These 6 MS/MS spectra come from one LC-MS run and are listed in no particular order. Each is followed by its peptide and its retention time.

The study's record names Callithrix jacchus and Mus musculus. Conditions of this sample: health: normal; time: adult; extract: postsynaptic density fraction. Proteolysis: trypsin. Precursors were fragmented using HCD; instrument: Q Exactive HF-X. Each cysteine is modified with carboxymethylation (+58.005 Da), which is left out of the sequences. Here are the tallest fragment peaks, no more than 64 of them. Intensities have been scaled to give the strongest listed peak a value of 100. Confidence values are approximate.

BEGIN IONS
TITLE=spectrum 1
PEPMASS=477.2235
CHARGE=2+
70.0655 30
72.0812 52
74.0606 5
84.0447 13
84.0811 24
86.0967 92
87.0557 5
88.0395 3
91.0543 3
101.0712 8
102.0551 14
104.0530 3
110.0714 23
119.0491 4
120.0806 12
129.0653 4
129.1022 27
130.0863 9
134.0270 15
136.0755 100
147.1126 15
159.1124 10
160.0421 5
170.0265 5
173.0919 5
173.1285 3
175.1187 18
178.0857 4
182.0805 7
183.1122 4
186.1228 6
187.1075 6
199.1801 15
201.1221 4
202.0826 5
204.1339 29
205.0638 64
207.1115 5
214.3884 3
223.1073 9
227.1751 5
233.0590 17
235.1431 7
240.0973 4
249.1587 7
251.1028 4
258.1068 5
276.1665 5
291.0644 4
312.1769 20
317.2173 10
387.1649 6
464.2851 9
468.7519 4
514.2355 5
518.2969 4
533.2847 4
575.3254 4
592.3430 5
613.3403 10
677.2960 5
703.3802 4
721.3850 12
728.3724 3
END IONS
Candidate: ACEQFLGK 99%
Annotation: 86.0967 -> L/I immonium | 205.0638 -> a2 | 204.1339 -> y2 | 129.1022 -> y1-H2O | 84.0811 -> K-NH3 immonium | 233.0590 -> b2 | 147.1126 -> y1 | 102.0551 -> E immonium | 84.0447 -> E-H2O immonium | 721.3850 -> y6 | 120.0806 -> F immonium | 317.2173 -> y3 | 464.2851 -> y4 | 130.0863 -> y1-NH3 | 101.0712 -> Q immonium | 186.1228 -> y2-H2O | 187.1075 -> y2-NH3 | 592.3430 -> y5 | 703.3802 -> y6-H2O
tR = 124.0 min

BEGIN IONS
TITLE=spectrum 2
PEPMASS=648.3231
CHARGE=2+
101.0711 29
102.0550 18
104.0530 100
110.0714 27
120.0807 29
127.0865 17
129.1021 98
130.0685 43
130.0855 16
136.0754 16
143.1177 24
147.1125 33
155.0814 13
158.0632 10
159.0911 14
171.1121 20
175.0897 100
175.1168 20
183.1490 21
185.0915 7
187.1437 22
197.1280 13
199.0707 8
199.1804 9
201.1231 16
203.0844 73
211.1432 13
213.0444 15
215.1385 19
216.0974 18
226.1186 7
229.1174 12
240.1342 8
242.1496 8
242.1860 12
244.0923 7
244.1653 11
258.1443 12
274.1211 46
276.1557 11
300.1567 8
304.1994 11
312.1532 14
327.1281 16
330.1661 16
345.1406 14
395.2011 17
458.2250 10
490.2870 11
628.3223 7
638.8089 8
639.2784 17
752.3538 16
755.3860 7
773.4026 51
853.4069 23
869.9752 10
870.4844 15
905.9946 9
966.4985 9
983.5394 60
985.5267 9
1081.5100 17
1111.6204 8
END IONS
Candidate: ITDLTLEDYGR 90%
Annotation: 853.4069 -> y7 | 187.1437 -> a2 | 175.1168 -> y1 | 215.1385 -> b2 | 102.0550 -> E immonium | 395.2011 -> y3 | 639.2784 -> y5 | 1081.5100 -> y9 | 752.3538 -> y6 | 330.1661 -> b3 | 136.0754 -> Y immonium | 312.1532 -> b3-H2O | 197.1280 -> b2-H2O | 966.4985 -> y8
tR = 190.8 min

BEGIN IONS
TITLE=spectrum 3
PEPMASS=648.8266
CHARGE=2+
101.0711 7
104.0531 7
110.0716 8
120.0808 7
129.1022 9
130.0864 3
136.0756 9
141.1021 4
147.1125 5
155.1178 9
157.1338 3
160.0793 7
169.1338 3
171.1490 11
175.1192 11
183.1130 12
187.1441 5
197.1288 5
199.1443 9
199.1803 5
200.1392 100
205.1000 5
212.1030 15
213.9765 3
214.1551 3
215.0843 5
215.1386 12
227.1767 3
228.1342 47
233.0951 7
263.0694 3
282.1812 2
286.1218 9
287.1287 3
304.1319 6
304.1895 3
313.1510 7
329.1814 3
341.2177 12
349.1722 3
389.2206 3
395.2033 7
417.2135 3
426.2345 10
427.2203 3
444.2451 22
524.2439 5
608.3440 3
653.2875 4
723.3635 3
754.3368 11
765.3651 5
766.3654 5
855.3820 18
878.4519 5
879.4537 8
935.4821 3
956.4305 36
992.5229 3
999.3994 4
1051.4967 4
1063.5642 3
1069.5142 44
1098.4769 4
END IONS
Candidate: NILTTTEEGYR 99%
Annotation: 200.1392 -> a2 | 228.1342 -> b2 | 1069.5142 -> y9 | 956.4305 -> y8 | 855.3820 -> y7 | 341.2177 -> b3 | 215.1386 -> int. LT | 754.3368 -> y6 | 175.1192 -> y1 | 136.0756 -> Y immonium | 395.2033 -> y3 | 197.1288 -> int. LT-H2O | 187.1441 -> int. LT-CO | 524.2439 -> y4 | 199.1803 -> int. IL-CO | 653.2875 -> y5 | 1051.4967 -> y9-H2O | 227.1767 -> int. IL
tR = 174.2 min

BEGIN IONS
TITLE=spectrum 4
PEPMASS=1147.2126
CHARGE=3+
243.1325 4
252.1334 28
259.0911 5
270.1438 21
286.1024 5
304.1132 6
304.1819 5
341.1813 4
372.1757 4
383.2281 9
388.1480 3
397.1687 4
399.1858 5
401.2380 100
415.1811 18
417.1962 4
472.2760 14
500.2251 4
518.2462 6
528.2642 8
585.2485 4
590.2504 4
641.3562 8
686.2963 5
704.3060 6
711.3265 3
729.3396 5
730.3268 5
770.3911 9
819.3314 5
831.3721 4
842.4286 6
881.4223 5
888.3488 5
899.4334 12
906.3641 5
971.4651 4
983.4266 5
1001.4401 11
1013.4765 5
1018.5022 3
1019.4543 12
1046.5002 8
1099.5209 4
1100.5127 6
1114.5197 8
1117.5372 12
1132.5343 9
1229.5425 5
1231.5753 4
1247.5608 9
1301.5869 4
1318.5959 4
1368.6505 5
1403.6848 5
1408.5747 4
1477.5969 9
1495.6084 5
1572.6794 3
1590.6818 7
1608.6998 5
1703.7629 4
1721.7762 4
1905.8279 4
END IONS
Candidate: TDSLTGEDSLLDCSLLSNPTTDLLEEFAPTAI 99%
Annotation: 401.2380 -> y4 | 252.1334 -> int. APT-H2O | 270.1438 -> int. APT | 415.1811 -> int. PTTD | 472.2760 -> y5 | 1019.4543 -> b10 | 1001.4401 -> b10-H2O | 383.2281 -> y4-H2O | 1247.5608 -> b12 | 1477.5969 -> b14-H2O | 1132.5343 -> b11 | 528.2642 -> int. PTTDL | 1114.5197 -> b11-H2O | 1590.6818 -> b15-H2O | 704.3060 -> b7 | 304.1132 -> b3 | 518.2462 -> b5 | 819.3314 -> b8 | 286.1024 -> b3-H2O | 888.3488 -> b9-H2O | 1608.6998 -> b15 | 304.1819 -> y3 | 1495.6084 -> b14 | 259.0911 -> int. EE | 399.1858 -> b4-H2O | 1229.5425 -> b12-H2O | 906.3641 -> b9 | 686.2963 -> b7-H2O | 243.1325 -> int. LE | 1721.7762 -> b16 | 417.1962 -> b4 | 341.1813 -> int. APTA | 1703.7629 -> b16-H2O | 372.1757 -> int. LEE | 1408.5747 -> b13 | 1905.8279 -> b18-NH3
tR = 228.7 min

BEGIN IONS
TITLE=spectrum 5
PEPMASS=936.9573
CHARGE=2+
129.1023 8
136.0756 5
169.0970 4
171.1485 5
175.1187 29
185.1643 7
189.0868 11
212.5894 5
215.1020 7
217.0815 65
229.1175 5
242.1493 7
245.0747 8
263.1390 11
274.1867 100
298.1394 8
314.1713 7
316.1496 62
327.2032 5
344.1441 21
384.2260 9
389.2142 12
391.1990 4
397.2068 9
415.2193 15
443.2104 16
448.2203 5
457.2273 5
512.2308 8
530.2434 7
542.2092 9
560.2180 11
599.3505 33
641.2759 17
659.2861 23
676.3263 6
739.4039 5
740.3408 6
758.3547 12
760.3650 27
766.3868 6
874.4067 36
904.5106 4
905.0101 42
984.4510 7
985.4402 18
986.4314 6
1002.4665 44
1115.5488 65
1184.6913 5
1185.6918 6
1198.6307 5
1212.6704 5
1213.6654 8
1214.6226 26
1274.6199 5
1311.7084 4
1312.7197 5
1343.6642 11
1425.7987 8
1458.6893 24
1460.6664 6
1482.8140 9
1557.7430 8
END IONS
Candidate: SEVVDEVIQNCPIDVR 99%
Annotation: 274.1867 -> y2 | 217.0815 -> b2 | 1115.5488 -> y9 | 316.1496 -> b3 | 1002.4665 -> y8 | 874.4067 -> y7 | 599.3505 -> y5 | 175.1187 -> y1 | 760.3650 -> y6 | 1214.6226 -> y10 | 1458.6893 -> y12 | 659.2861 -> b6 | 344.1441 -> int. VDE | 985.4402 -> y8-NH3 | 641.2759 -> b6-H2O | 443.2104 -> int. EVVD | 415.2193 -> b4 | 389.2142 -> y3 | 758.3547 -> b7 | 1343.6642 -> y11 | 189.0868 -> a2 | 397.2068 -> b4-H2O | 512.2308 -> b5-H2O | 298.1394 -> b3-H2O | 1557.7430 -> y13 | 245.0747 -> int. DE | 530.2434 -> b5 | 984.4510 -> y8-H2O | 314.1713 -> int. VVD | 242.1493 -> int. IQ | 215.1020 -> int. VD | 740.3408 -> b7-H2O | 457.2273 -> int. DEVI | 229.1175 -> int. EV
tR = 207.3 min

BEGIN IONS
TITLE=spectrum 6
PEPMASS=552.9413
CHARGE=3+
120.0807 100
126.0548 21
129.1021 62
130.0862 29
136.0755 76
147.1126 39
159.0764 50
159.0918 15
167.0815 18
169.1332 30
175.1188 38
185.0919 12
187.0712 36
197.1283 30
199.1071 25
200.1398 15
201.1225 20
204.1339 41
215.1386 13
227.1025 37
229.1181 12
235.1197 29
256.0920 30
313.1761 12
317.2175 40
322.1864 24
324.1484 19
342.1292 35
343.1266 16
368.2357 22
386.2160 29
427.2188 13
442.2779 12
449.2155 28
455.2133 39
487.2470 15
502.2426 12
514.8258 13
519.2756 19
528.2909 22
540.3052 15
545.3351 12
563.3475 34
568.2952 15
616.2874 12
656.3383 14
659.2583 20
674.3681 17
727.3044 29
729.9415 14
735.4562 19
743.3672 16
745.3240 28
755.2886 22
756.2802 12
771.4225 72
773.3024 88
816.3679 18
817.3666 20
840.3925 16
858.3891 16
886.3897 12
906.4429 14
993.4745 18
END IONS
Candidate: EEREN[Deamidated]NLPEDILGK 85%; alternatively EERENN[Deamidated]LPEDILGK 10%
The peaks do not settle the modification site.
Annotation under the best match: 773.3024 -> b6 | 771.4225 -> y7 | 129.1021 -> y1-H2O | 204.1339 -> y2 | 317.2175 -> y3 | 147.1126 -> y1 | 455.2133 -> int. LPED | 342.1292 -> int. PED | 386.2160 -> y7++ | 130.0862 -> y1-NH3 | 755.2886 -> b6-H2O | 659.2583 -> b5 | 674.3681 -> y6 | 858.3891 -> a7 | 568.2952 -> int. PEDIL | 545.3351 -> y5 | 756.2802 -> b6-NH3 | 886.3897 -> b7
tR = 190.6 min